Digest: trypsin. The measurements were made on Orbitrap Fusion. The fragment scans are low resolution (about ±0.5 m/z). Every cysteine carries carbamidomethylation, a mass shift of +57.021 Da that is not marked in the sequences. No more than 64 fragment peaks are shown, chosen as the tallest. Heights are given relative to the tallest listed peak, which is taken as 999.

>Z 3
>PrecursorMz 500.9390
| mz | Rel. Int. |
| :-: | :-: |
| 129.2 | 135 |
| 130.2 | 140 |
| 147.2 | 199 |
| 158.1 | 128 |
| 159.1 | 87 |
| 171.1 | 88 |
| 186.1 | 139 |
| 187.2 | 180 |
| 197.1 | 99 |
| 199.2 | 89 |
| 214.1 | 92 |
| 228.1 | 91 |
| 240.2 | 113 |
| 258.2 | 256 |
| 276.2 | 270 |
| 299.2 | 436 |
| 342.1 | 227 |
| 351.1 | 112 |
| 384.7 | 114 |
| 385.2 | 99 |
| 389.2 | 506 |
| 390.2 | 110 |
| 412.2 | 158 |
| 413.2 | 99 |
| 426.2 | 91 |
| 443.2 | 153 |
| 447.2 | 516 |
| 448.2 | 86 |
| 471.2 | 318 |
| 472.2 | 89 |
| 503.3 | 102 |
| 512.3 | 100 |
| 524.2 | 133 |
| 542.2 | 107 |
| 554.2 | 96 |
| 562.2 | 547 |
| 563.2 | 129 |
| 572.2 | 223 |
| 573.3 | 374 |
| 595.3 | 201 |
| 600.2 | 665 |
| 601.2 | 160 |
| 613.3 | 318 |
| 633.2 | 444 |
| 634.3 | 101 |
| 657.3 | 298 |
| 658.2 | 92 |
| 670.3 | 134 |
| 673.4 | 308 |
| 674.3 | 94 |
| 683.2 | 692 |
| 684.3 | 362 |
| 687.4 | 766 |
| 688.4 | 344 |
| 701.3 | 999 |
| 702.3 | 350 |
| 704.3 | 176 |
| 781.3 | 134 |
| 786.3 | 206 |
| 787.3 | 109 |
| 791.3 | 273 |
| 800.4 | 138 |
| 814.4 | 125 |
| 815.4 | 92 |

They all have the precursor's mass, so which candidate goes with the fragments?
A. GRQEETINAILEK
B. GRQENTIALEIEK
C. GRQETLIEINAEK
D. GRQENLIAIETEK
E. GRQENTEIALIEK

Chosen: A (GRQEETINAILEK).

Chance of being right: 99%
Matched peaks:
* 147.2 = y1 +K
* 276.2 = y2 +E
* 389.2 = y3 +L
* 573.3 = y5 +AI
* 687.4 = y6 +N
* 800.4 = y7 +I
* 214.1 = b2 +GR
* 342.1 = b3 +Q
* 471.2 = b4 +E
* 600.2 = b5 +E
* 701.3 = b6 +T
* 351.1 = b6^2
* 814.4 = b7 +I
* 613.3 = b11^2
* 258.2 = y2-H2O
* 186.1 = a2
* 390.2 = y3 13C
* 472.2 = b4 13C
* 601.2 = b5 13C
* 688.4 = y6 13C
* 702.3 = b6 13C